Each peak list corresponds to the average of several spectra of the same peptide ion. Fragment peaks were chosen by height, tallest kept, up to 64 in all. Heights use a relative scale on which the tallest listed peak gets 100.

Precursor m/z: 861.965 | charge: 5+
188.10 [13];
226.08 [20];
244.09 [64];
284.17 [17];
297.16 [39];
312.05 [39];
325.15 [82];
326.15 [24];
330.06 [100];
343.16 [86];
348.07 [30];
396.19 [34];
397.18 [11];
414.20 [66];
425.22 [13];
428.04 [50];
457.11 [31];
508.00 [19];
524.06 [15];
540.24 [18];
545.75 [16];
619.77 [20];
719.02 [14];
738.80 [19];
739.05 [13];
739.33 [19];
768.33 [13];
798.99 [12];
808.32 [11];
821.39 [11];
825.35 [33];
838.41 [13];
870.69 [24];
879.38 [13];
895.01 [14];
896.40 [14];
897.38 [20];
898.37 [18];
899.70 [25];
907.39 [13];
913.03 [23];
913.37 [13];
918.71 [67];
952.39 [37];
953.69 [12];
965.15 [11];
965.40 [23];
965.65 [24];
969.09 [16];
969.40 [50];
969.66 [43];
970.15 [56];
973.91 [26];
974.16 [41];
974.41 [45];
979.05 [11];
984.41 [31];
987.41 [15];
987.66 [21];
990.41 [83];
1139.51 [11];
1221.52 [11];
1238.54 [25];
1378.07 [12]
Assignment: ENVAPNNVDNNGVNTGSGGTM[Oxidation]LHSDGSSMNNDGM[Oxidation]TKDEEHK, probability 65%; else ENVAPNNVDNNGVNTGSGGTM[Oxidation]LHSDGSSM[Oxidation]NNDGMTKDEEHK, probability 10%; else ENVAPNNVDNNGVNTGSGGTMLHSDGSSM[Oxidation]NNDGM[Oxidation]TKDEEHK, probability 10%
Same sequence; the site is what is uncertain.
From protein: Uncharacterized protein YbgS (ybgS, P0AAV6)
What each peak is under the best match:
284.17	y2+
545.75	y9++
898.37	y16++
798.99	y21+++
870.69	y24+++
899.70	y25+++
918.71	y26+++
952.39	y27+++
990.41	y28+++
244.09	b2+
343.16	b3+
414.20	b4+
838.41	b8+
1238.54	b12+
226.08	b2-H2O+
325.15	b3-H2O+
396.19	b4-H2O+
821.39	b8-NH3+
1221.52	b12-NH3+
326.15	PNN internal
397.18	APNN internal
425.22	PNNV internal
540.24	PNNVD internal

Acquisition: Source species: Escherichia coli. The fragmentation method was HCD.